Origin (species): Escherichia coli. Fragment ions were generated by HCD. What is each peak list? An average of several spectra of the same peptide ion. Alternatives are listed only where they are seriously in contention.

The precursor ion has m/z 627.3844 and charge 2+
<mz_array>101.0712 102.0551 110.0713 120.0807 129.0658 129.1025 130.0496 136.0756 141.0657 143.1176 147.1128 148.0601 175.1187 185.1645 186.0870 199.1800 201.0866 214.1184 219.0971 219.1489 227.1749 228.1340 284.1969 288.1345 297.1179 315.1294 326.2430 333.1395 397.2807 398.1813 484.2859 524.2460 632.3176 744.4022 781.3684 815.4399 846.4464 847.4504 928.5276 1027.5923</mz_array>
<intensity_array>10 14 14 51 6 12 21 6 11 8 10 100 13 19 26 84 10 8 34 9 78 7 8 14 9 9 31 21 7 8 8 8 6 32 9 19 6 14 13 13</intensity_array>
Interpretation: IIVLAPYHISK
Probability: 99%
Alternatives: none close
Mods: none | Molecular formula: C61H100N14O14 | Intensity explained: 43% | Bond coverage: 6 of 10 | Protein match: Transcriptional regulator GadE (gadE, P63204) | Position in protein: 69-79 | Organism: Escherichia coli | Order not fixed by the main ion series: P6-Y7, H8-S10
Annotated peaks: y1 147.1128, y4 484.2859, y6 744.4022, y7 815.4399, y8 928.5276, y9 1027.5923, b2 227.1749, b3 326.2430, y1-H2O 129.1025, a2 199.1800, internal VLA 284.1969, internal IVLA 397.2807, internal PYH 398.1813, immonium H 110.0713, immonium Y 136.0756